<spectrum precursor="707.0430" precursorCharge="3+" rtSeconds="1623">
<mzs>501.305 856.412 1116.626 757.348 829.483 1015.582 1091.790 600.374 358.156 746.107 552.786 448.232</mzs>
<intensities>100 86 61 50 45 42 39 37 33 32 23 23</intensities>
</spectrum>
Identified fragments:
y4 501.305
y5 600.374
y7 829.483
y9 1015.582
y10 1116.626
b8 757.348
b9 856.412
Best hit: KEEAGNGAVFTSVTQVPEKK
Estimated probability: 90%
Chemical formula: C92H151N25O32 | Calculated mass: 2118.0957 Da | Intensity explained: 74% | Precursor neutral mass: 2118.107 Da | Residues the ladder does not order: K1-A8, S12-V13, T14-Q15, P17-K20

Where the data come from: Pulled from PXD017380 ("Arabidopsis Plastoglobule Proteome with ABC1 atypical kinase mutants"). Sample: Arabidopsis thaliana. Recorded for this sample: strain: Col-0; time: 2.5 weeks growth; medium: soil, 16 hour photoperiod. Digestion enzyme: trypsin. The peptides were measured on Q Exactive.